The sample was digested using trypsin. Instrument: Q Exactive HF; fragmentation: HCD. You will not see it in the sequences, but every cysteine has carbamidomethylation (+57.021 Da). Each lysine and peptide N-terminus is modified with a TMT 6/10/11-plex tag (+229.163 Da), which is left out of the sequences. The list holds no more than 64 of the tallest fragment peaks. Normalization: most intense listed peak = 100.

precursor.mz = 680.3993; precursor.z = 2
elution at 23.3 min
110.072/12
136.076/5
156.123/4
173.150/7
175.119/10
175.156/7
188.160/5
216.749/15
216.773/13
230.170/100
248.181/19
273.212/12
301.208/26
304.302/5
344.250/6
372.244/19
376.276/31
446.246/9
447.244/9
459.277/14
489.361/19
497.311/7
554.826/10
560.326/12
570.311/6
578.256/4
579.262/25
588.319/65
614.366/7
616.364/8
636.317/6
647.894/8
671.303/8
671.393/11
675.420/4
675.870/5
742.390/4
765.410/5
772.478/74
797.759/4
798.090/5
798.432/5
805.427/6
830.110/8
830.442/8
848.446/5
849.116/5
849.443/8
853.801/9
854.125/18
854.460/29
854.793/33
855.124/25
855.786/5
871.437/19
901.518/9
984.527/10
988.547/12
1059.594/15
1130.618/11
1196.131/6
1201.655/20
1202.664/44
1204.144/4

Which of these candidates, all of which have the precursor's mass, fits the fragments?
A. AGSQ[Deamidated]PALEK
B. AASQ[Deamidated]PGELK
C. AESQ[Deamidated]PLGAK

Candidate B. b and y ion matches: 5 for A, 14 for B and 4 for C.

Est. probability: 0.99
Peaks accounted for:
ion	m/z
whole tag	230.170
a1+	273.212
b1+	301.208
a2+	344.250
b2+	372.244
y1+	376.276
b3+	459.277
y2+	489.361
a4+	560.326
b4-H2O+	570.311
b4+	588.319
p-H2O++	671.393
y4+	675.420
b6+	742.390
y5+	772.478
b7+	871.437
y6+	901.518
b8+	984.527
y7+	988.547
y8+	1059.594